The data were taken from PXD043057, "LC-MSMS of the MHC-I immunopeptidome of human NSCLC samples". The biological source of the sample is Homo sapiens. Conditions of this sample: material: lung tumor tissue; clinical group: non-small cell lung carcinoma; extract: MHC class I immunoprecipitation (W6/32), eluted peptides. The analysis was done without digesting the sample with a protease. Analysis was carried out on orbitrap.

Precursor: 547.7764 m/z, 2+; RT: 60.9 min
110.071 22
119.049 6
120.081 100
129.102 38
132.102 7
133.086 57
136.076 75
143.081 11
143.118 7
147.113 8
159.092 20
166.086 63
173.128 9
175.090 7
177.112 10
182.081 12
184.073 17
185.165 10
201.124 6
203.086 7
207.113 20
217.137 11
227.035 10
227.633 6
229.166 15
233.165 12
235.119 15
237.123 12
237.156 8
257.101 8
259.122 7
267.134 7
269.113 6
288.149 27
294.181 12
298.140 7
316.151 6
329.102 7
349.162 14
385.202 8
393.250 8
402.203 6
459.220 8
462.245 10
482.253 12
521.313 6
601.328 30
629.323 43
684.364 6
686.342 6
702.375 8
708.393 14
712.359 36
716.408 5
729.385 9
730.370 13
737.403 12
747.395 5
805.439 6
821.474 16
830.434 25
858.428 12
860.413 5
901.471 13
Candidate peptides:
#1 RMPPFTQAF (near certain)
Modified residues: none
Precursor mass error: +0.3 ppm
Taxon: Homo sapiens
Neutral mass: 1093.538 Da
Order taken from the database: R1-M2
Marked peaks: immonium F at 120.08 | y1 at 166.09 | y2 at 237.12 | b2 at 288.15 | b3 at 385.20 | b4 at 482.25 | a5 at 601.33 | b5 at 629.32 | a6 at 702.38 | b6-H2O at 712.36 | b6 at 730.37 | a7 at 830.43 | b7 at 858.43